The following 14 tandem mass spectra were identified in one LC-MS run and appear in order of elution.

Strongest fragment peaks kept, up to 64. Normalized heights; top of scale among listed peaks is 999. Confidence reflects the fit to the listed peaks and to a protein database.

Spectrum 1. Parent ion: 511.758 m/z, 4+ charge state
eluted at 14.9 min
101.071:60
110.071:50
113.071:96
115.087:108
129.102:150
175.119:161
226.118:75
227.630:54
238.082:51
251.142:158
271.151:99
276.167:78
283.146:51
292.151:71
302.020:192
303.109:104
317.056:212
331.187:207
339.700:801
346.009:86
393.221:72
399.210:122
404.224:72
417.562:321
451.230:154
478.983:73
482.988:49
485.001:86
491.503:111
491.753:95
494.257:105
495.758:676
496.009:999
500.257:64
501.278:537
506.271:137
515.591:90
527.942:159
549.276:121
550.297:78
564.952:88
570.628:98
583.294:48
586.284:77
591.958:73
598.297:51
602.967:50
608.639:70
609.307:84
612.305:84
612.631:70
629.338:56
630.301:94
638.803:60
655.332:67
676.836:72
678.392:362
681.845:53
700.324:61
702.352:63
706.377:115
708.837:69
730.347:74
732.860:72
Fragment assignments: 175.12 = y1 +R; 276.17 = y2 +T; 404.22 = y3 +Q; 501.28 = y4 +P; 251.14 = y4(2+); 629.34 = y5 +Q; 393.22 = y6(2+) +R; 506.27 = y8(2+) +PE; 515.59 = y12(3+); 549.28 = y13(3+) +T; 591.96 = y14(3+) +Q; 271.15 = b2 +RN; 399.21 = b3 +Q; 500.26 = b4 +T; 730.35 = b6 +TE; 612.31 = y5-NH3; 583.29 = b5-H2O; 292.15 = b5-H2O(2+); 702.35 = a6; 495.76 = prec-CH4SO(4+); 101.07 = immonium Q; 496.01 = prec-CH4SO(4+) 13C
Peptide call: RNQTTEM[Oxidation]RPERQPQTR
Confidence in the match: 99%
PTMs: oxidation on M7
Matched intensity: 43%
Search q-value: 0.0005
Taxon: Homo sapiens

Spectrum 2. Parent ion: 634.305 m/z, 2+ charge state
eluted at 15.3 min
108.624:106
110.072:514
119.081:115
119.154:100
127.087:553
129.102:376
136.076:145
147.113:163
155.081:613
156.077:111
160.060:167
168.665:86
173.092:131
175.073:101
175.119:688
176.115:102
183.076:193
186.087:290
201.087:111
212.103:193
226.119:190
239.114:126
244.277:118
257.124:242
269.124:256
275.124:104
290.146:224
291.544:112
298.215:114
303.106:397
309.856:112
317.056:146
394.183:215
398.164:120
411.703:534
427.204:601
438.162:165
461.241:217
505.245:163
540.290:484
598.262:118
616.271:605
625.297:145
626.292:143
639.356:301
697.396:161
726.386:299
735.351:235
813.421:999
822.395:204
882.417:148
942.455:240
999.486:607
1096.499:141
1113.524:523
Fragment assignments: 175.12 = y1 +R; 290.15 = y2 +D; 427.20 = y3 +H; 540.29 = y4 +I; 639.36 = y5 +V; 726.39 = y6 +S; 813.42 = y7 +S; 942.46 = y8 +E; 999.49 = y9 +G; 1113.52 = y10 +N; 155.08 = b2 +GP; 269.12 = b3 +N; 1096.50 = y10-NH3; 438.16 = b5-NH3; 127.09 = a2; 625.30 = prec-H2O(2+); 212.10 = internal PN; 398.16 = internal PNGE; 110.07 = immonium H
Peptide call: GPNGESSVIHDR
Confidence in the match: 99%
PTMs: none
Matched intensity: 53%
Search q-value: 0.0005
Taxon: Homo sapiens

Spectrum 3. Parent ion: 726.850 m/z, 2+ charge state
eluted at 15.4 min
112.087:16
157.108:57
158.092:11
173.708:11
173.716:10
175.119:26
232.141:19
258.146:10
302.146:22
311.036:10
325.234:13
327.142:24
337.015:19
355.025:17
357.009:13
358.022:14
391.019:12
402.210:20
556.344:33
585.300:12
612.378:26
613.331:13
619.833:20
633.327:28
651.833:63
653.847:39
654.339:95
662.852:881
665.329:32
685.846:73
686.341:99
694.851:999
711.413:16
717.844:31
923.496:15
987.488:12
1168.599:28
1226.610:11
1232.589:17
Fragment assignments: 175.12 = y1 +R; 232.14 = y2 +G; 711.41 = b7; 987.49 = b9 +M[Oxidation]E; 157.11 = y1-H2O; 158.09 = y1-NH3; 302.15 = y3-NH3; 402.21 = y4-CH4SO; 1232.59 = y12-CH4SO; 923.50 = b9-CH4SO; 325.23 = a3; 694.85 = prec-CH4SO(2+); 717.84 = prec-H2O(2+); 112.09 = immonium R-NH3
Peptide call: RPVSSIAM[Oxidation]EM[Oxidation]SGR
Confidence in the match: 90%
PTMs: oxidation on M8 and oxidation on M10
Matched intensity: 44%
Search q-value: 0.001
Taxon: Homo sapiens

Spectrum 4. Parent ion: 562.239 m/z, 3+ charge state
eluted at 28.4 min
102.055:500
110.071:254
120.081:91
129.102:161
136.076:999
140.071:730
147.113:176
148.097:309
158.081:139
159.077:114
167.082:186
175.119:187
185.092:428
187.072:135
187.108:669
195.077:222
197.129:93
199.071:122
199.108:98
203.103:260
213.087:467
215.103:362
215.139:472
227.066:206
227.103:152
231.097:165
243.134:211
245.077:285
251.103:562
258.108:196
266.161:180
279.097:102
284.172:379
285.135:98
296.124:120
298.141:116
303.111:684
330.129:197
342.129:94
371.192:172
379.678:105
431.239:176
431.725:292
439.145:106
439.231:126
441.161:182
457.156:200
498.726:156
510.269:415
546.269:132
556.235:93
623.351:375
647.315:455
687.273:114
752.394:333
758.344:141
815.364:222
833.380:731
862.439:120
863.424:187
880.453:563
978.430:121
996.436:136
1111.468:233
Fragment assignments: 147.11 = y1 +K; 284.17 = y2 +H; 431.24 = y3 +F; 546.27 = y4 +D; 647.32 = y5 +T; 833.38 = y7 +GE; 996.44 = y8 +Y; 498.73 = y8(2+); 1111.47 = y9 +D; 556.24 = y9(2+); 231.10 = b2 +ET; 129.10 = y1-H2O; 266.16 = y2-H2O; 758.34 = y6-H2O; 379.68 = y6-H2O(2+); 815.36 = y7-H2O; 978.43 = y8-H2O; 213.09 = b2-H2O; 342.13 = b3-H2O; 457.16 = b4-H2O; 102.06 = a1; 203.10 = a2; 330.13 = internal DVD; 110.07 = immonium H; 120.08 = immonium F; 136.08 = immonium Y
Peptide call: ETEDVDYGETDFHK
Confidence in the match: 99%
PTMs: none
Matched intensity: 41%
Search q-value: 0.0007
Taxon: Homo sapiens
Another precursor seems to contribute: LEQEIATYR (2+), giving 175.12 = y1; 243.13 = b2; 371.19 = b3; 439.23 = y3; 510.27 = y4; 623.35 = y5; 752.39 = y6; 880.45 = y7

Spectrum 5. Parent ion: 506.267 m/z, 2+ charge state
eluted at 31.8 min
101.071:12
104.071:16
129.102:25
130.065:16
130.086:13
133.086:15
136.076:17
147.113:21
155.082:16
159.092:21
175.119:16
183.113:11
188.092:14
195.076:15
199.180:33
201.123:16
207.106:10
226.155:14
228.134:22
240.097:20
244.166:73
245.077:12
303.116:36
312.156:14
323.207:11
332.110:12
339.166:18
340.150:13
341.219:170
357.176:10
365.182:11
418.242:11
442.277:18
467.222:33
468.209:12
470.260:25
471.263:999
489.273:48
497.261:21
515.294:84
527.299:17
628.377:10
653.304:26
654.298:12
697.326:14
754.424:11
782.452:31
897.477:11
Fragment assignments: 147.11 = y1 +K; 244.17 = y2 +P; 341.22 = y3 +P; 527.30 = y4 +W; 754.42 = y6 +VQ; 357.18 = b3 +QEV; 129.10 = y1-H2O; 130.09 = y1-NH3; 226.16 = y2-H2O; 323.21 = y3-H2O; 240.10 = b2-H2O; 339.17 = b3-H2O; 340.15 = b3-NH3; 467.22 = b4-H2O; 468.21 = b4-NH3; 653.30 = b5-H2O; 101.07 = a1; 497.26 = prec-H2O(2+); 159.09 = immonium W
Peptide call: QEVQWPPK
Confidence in the match: 99%
PTMs: none
Matched intensity: 26%
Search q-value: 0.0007
Taxon: Homo sapiens

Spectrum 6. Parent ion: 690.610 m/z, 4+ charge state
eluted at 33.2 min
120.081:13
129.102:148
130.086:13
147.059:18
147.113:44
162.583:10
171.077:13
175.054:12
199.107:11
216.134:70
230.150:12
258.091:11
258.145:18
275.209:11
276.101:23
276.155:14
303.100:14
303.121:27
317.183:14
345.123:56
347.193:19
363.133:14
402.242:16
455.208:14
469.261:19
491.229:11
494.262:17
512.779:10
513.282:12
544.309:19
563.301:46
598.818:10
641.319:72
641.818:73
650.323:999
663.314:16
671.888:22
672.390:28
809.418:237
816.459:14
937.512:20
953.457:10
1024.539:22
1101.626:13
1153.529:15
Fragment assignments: 147.11 = y1 +K; 275.21 = y2 +K; 544.31 = y5 +PGD; 816.46 = y8 +SGK; 1101.63 = y11 +TAI; 671.89 = y14(2+) +AGI; 230.15 = b2 +TK; 129.10 = y1-H2O; 130.09 = y1-NH3; 672.39 = y14(2+) 13C
Peptide call: TKPQDM[Oxidation]ISAGGESVAGITAISGKPGDKK
Confidence in the match: 90%
PTMs: oxidation on M6
Matched intensity: 14%
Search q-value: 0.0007
Taxon: Homo sapiens

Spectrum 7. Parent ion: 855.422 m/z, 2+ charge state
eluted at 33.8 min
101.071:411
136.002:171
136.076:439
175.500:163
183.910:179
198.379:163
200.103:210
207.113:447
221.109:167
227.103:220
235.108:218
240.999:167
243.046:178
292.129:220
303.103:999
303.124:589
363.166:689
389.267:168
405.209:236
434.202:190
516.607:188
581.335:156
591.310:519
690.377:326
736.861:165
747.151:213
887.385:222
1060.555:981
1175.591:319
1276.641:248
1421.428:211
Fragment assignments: 405.21 = y5; 591.31 = y7 +SV; 690.38 = y8 +V; 1060.56 = y12; 1175.59 = y13 +D; 1276.64 = y14 +T; 235.11 = b2 +AY; 363.17 = b3 +Q; 434.20 = b4 +A; 207.11 = a2; 200.10 = internal QA; 292.13 = internal YQ; 101.07 = immonium Q; 136.08 = immonium Y
Peptide call: AYQATDPSSVVSVGGGSK
Confidence in the match: 90%
PTMs: none
Matched intensity: 56%
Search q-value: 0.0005
Taxon: Homo sapiens

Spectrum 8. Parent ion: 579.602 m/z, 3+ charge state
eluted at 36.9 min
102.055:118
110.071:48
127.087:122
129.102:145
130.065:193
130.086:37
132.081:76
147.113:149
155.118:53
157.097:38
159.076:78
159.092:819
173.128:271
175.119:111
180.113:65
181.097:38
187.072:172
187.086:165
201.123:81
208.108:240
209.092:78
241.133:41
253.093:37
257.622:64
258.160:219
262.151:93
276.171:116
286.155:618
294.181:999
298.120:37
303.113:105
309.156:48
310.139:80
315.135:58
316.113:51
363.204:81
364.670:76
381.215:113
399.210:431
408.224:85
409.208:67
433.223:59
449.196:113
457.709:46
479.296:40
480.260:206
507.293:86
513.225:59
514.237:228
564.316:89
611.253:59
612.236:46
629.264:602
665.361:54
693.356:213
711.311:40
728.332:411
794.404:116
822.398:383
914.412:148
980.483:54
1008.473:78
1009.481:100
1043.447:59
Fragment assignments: 175.12 = y1 +R; 262.15 = y2 +S; 399.21 = y3 +H; 514.24 = y4 +D; 257.62 = y4(2+); 629.26 = y5 +D; 315.14 = y5(2+); 728.33 = y6 +V; 364.67 = y6(2+); 914.41 = y7 +W; 457.71 = y7(2+); 1043.45 = y8 +E; 209.09 = b2 +[Gln->pyro-Glu]-QP; 310.14 = b3 +T; 409.21 = b4 +V; 611.25 = y5-H2O; 612.24 = y5-NH3; 711.31 = y6-NH3; 449.20 = y7-NH3(2+); 513.23 = y8-H2O(2+); 181.10 = a2; 381.22 = a4; 316.11 = internal GEE; 102.06 = immonium E; 110.07 = immonium H; 159.09 = immonium W
Peptide call: [Gln->pyro-Glu]-QPTVVGEEWVDDHSR
Confidence in the match: 99%
PTMs: cyclisation to pyroglutamate on the N-terminus
Matched intensity: 41%
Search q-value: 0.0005
Taxon: Homo sapiens

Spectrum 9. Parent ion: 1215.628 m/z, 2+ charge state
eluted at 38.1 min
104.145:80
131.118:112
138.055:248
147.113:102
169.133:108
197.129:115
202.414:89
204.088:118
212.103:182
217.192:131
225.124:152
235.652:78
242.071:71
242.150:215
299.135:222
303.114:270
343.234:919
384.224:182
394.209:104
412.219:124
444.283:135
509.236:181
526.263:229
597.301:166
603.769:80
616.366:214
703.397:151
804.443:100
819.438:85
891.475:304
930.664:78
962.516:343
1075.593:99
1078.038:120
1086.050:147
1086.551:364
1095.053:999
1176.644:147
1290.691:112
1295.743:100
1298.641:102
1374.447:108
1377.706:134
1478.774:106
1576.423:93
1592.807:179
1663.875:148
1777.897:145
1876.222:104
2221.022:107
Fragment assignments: 147.11 = y1 +K; 343.23 = y3 +PV; 444.28 = y4 +T; 616.37 = y6 +AT; 703.40 = y7 +S; 804.44 = y8 +T; 891.48 = y9 +S; 962.52 = y10 +A; 1075.59 = y11 +I; 1176.64 = y12 +T; 1290.69 = y13 +N; 1377.71 = y14 +S; 1478.77 = y15 +T; 1592.81 = y16 +N; 1663.88 = y17 +A; 1777.90 = y18 +N; 1095.05 = y23(2+); 242.15 = b2 +LQ; 1086.05 = y23-H2O(2+); 1086.55 = y23-NH3(2+); 225.12 = b2-NH3; 169.13 = internal PV-CO; 197.13 = internal PV; 212.10 = internal PGG; 299.14 = internal PGGS; 412.22 = internal PGGSL; 526.26 = internal PGGSLN
Peptide call: LQPGGSLNANTSNTIASTSATTPVK
Confidence in the match: 99%
PTMs: none
Matched intensity: 69%
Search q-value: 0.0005
Taxon: Homo sapiens

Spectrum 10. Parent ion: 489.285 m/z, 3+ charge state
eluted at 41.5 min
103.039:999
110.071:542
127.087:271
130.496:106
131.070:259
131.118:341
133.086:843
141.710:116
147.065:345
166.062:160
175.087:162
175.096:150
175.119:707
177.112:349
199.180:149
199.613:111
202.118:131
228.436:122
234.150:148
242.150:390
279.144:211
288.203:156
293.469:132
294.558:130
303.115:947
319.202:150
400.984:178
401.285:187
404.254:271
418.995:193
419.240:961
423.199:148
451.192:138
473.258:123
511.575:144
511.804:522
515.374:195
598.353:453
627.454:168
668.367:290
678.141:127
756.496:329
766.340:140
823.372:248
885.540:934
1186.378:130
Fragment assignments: 175.12 = y1 +R; 288.20 = y2 +L; 401.29 = y3 +L; 627.45 = y5 +LL; 756.50 = y6 +E; 885.54 = y7 +E; 511.80 = y8(2+) +H; 242.15 = b2 +LQ; 668.37 = y11-NH3(2+); 110.07 = immonium H
Peptide call: LQTTHEELLLLR
Confidence in the match: 99%
PTMs: none
Matched intensity: 30%
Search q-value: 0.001
Taxon: Homo sapiens

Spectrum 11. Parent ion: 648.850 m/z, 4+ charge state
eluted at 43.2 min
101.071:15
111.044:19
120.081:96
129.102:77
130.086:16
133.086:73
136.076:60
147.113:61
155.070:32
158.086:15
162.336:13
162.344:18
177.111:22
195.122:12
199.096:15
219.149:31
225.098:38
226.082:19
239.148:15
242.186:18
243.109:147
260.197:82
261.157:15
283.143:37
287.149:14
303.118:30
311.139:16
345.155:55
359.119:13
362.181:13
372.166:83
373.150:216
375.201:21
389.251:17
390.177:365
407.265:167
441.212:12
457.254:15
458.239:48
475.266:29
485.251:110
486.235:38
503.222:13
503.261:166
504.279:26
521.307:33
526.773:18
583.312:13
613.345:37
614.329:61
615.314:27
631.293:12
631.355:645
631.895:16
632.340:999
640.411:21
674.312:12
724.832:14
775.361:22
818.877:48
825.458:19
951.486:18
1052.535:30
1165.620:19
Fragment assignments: 147.11 = y1 +K; 261.16 = y2 +N; 389.25 = y3 +K; 504.28 = y4 +D; 951.49 = y8; 1052.54 = y9 +T; 526.77 = y9(2+); 1165.62 = y10 +L; 583.31 = y10(2+); 129.10 = y1-H2O; 130.09 = y1-NH3; 219.15 = a2; 101.07 = immonium Q; 120.08 = immonium F; 136.08 = immonium Y
Peptide call: VFKSLPGQNEDLVLTGYQVDKNK
Confidence in the match: 90%
PTMs: none
Matched intensity: 11%
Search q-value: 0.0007
Taxon: Homo sapiens

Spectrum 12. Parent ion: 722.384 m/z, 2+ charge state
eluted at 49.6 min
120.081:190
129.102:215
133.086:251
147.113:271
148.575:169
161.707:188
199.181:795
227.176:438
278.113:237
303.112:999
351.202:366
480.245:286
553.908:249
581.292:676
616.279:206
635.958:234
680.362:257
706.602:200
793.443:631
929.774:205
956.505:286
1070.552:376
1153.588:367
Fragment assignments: 147.11 = y1 +K; 351.20 = y3 +GF; 480.25 = y4 +E; 581.29 = y5 +T; 680.36 = y6 +V; 793.44 = y7 +L; 956.51 = y8 +Y; 1070.55 = y9 +N; 227.18 = b2 +LI; 129.10 = y1-H2O; 1153.59 = y10-CH4SO; 199.18 = a2; 278.11 = internal NY; 120.08 = immonium F
Peptide call: LIM[Oxidation]NYLVTEGFK
Confidence in the match: 99%
PTMs: oxidation on M3
Matched intensity: 67%
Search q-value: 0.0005
Taxon: Homo sapiens

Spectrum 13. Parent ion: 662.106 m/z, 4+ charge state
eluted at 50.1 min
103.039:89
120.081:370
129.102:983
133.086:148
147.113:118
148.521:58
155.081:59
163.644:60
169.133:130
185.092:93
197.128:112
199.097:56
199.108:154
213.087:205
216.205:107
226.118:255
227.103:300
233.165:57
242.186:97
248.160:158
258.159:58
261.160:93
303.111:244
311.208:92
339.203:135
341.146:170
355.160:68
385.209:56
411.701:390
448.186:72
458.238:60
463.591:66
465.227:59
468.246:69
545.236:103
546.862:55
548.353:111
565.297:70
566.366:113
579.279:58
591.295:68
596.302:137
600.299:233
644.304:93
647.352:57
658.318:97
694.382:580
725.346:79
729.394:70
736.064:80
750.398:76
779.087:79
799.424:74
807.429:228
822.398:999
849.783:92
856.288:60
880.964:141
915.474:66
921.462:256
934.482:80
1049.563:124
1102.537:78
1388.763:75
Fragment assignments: 147.11 = y1 +K; 248.16 = y2 +T; 468.25 = y4 +GY; 596.30 = y5 +Q; 725.35 = y6 +E; 822.40 = y7 +P; 411.70 = y7(2+); 921.46 = y8 +V; 1049.56 = y9 +K; 694.38 = y13(2+); 807.43 = y15(2+) +PE; 880.96 = y16(2+) +F; 736.06 = y20(3+); 197.13 = b2 +VP; 644.30 = b6; 129.10 = y1-H2O; 579.28 = y5-NH3; 169.13 = a2; 155.08 = internal PG; 185.09 = internal PD-CO; 199.11 = internal PE-CO; 213.09 = internal PD; 226.12 = internal PGA; 227.10 = internal PE; 233.17 = internal FI-CO; 242.19 = internal IK; 261.16 = internal FI; 339.20 = internal PGAI; 341.15 = internal PDQ; 355.16 = internal PEQ; 545.24 = internal PDQGF; 565.30 = internal PEPGAI; 566.37 = internal PGAIKV; 658.32 = internal PDQGFI; 120.08 = immonium F
Peptide call: VPDQGFIKFPEPGAIKVPEQGYTK
Confidence in the match: 99%
PTMs: none
Matched intensity: 74%
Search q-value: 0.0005
Taxon: Homo sapiens

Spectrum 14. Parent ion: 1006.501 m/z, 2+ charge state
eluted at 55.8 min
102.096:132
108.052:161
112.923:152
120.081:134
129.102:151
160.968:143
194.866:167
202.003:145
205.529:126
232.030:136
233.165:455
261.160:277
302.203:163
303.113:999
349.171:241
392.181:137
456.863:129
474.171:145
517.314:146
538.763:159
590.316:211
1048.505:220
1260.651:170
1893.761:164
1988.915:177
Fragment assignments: 349.17 = y3 +SDK; 590.32 = y5 +LQ; 1048.51 = y9; 1260.65 = y11 +VI; 261.16 = b2 +FL; 129.10 = y1-H2O; 233.17 = a2; 120.08 = immonium F
Peptide call: FLESQM[Oxidation]VIEESILQSDK
Confidence in the match: 90%
PTMs: oxidation on M6
Matched intensity: 35%
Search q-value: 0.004
Taxon: Homo sapiens

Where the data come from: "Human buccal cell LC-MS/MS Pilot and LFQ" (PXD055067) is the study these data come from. Sample organism: Homo sapiens. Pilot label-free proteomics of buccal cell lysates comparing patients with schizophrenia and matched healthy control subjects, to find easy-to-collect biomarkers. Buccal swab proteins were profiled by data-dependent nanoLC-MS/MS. Sample conditions: material: buccal epithelial cells; clinical group: schizophrenia. Proteins were cut into peptides with trypsin. Run on Q Exactive HF-X, fragmented with HCD.